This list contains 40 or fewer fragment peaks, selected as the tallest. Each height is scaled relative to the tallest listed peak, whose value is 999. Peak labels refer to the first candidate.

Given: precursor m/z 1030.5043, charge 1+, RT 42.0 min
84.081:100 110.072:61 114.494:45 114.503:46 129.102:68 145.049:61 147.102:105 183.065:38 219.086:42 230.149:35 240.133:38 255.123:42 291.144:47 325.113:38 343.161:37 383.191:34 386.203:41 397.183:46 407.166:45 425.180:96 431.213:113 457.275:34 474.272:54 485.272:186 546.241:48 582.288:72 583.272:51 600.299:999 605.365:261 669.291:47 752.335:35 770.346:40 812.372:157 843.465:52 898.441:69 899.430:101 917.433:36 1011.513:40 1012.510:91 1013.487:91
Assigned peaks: b(5) = 600.299; b(4) = 485.272; b(7) = 812.372; y(4) = 431.213; immonium K-NH3 = 84.081; precursor-NH3 = 1013.487; b(5)-H2O = 582.288; b(5)-NH3 = 583.272; y(5) = 546.241; b(3) = 386.203; QVD internal = 343.161; a(2) = 230.149; a(4) = 457.275
Best candidate: KEQVDPDSL 99%
Chemical formula: C43H71N11O18
Intensity explained: 54%
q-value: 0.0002
From protein: Schlafen family member 13 (SLFN13, Q68D06)
Residues: 261-269
Protein's organism: Homo sapiens
Residues whose order the peaks leave open: K1-Q3, P6-D7, S8-L9

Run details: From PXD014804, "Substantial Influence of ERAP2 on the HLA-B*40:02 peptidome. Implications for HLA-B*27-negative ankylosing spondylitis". The sample was taken from Homo sapiens. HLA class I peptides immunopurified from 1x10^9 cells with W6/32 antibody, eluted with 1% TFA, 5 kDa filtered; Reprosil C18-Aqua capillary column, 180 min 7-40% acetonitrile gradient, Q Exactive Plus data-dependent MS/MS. Sample conditions: strain: HMy2.C1R transfected with HLA-B*40:02; material: B lymphoblastoid cells; extract: HLA class I-bound peptides (W6/32 immunoaffinity, acid elution). Sample preparation did not include digestion with a protease. MS2 fragmentation method: HCD.